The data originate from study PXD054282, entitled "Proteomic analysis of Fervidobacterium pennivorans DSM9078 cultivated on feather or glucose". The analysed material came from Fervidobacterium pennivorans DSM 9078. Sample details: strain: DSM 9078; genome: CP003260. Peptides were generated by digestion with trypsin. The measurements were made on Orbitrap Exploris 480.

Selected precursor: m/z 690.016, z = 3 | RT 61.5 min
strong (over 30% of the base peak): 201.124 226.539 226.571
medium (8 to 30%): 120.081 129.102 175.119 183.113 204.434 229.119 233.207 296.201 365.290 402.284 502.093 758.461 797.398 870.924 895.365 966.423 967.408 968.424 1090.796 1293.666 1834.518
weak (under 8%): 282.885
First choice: DIVFGKDGDFSEENLVKR, probable
Calculated mass: 2067.0273 Da | Intensity explained: 34% | Backbone bonds with an ion: 7 of 17 | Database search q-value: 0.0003 | Species: Fervidobacterium pennivorans | Measured neutral mass: 2067.026 Da
Fragment annotation:
immonium F: 120.081
y1: 175.119
a2: 201.124
b2: 229.119
y3: 402.284
y6: 758.461
y14^2+: 797.398
y15^2+: 870.924
y11: 1293.666